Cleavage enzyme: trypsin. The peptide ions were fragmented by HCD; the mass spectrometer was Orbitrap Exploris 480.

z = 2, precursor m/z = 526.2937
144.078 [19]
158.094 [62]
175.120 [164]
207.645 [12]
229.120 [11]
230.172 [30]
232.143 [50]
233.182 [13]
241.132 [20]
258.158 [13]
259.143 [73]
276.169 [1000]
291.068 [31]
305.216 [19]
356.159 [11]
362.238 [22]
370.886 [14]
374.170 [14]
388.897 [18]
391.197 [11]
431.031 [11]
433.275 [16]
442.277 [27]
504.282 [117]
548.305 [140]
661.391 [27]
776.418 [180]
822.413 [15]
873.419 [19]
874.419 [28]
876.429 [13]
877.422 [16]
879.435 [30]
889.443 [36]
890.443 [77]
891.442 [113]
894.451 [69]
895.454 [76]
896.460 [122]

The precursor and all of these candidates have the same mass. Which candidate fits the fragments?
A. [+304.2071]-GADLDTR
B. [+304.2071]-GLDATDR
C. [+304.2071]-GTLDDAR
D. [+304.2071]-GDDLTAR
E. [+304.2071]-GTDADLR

A: [+304.2071]-GADLDTR.

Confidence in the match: 99%
Peak labels: 175.120 (y1), 276.169 (y2), 391.197 (y3), 504.282 (y4), 362.238 (b1), 433.275 (b2), 548.305 (b3), 661.391 (b4), 776.418 (b5), 158.094 (y1-17), 258.158 (y2-18), 259.143 (y2-17), 374.170 (y3-17), 229.120 (internal DL), 305.216 (whole tag)